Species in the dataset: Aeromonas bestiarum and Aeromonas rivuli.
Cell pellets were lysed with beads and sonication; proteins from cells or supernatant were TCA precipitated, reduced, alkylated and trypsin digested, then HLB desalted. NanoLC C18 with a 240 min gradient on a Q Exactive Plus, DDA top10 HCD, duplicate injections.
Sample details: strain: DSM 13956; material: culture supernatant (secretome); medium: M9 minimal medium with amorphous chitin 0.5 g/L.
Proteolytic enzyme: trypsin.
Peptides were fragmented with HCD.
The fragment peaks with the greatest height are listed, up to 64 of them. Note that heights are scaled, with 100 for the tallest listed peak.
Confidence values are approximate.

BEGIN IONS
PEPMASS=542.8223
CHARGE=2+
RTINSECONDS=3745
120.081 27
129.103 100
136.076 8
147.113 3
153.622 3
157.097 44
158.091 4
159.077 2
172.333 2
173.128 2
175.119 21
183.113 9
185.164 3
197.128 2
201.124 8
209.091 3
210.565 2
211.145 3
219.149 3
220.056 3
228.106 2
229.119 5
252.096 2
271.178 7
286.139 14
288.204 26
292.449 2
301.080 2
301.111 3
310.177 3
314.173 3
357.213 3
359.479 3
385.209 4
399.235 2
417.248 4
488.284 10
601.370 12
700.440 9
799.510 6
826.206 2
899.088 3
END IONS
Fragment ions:
mz,ion
175.119,y1
288.204,y2
417.248,y3
488.284,y4
601.370,y5
700.440,y6
799.510,y7
157.097,b2
286.139,b3
385.209,b4
158.091,y1-NH3
271.178,y2-NH3
399.235,y3-H2O
129.103,a2
357.213,a4
201.124,internal-VE-CO
229.119,internal-VE
314.173,internal-LAE
Possible sequences:
1. GVEVVLAELR (99%)
Share of listed intensity explained: 74% | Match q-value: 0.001 | Observed mass: 1083.630 Da | Order not fixed by the main ion series: G1-V2